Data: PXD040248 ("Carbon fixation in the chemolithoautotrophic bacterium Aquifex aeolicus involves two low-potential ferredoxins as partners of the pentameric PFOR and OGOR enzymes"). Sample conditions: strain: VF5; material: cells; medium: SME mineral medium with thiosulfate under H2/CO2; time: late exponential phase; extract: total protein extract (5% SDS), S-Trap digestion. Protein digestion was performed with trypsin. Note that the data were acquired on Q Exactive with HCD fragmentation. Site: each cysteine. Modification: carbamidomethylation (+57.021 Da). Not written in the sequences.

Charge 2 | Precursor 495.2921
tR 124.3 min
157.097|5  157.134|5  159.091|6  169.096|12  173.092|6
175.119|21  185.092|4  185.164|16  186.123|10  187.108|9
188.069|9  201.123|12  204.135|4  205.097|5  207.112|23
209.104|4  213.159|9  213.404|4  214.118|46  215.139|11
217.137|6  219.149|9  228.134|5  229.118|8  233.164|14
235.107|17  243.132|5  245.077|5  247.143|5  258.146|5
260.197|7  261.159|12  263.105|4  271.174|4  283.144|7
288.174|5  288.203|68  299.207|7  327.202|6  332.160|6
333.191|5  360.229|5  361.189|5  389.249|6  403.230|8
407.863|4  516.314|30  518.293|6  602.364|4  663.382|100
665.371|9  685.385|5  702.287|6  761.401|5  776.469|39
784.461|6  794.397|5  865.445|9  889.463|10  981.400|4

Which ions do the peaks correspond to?
m/z 175.119: y1
m/z 288.203: y2
m/z 403.230: y3
m/z 516.314: y4
m/z 663.382: y5
m/z 776.469: y6
m/z 214.118: b3
m/z 327.202: b4
m/z 271.174: y2-NH3
m/z 186.123: a3
m/z 299.207: a4
m/z 157.097: internal-GV
m/z 185.164: internal-VI-CO
m/z 201.123: internal-ID-CO
m/z 213.159: internal-VI
m/z 229.118: internal-ID
m/z 233.164: internal-IF-CO
m/z 261.159: internal-IF
m/z 360.229: internal-VIF

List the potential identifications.
1) GGVIFIDLR: very high, 99%

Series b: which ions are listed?
b3 and b4.

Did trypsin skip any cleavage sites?
No site was missed.

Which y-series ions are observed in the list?
y1, y2, y3, y4, y5 and y6.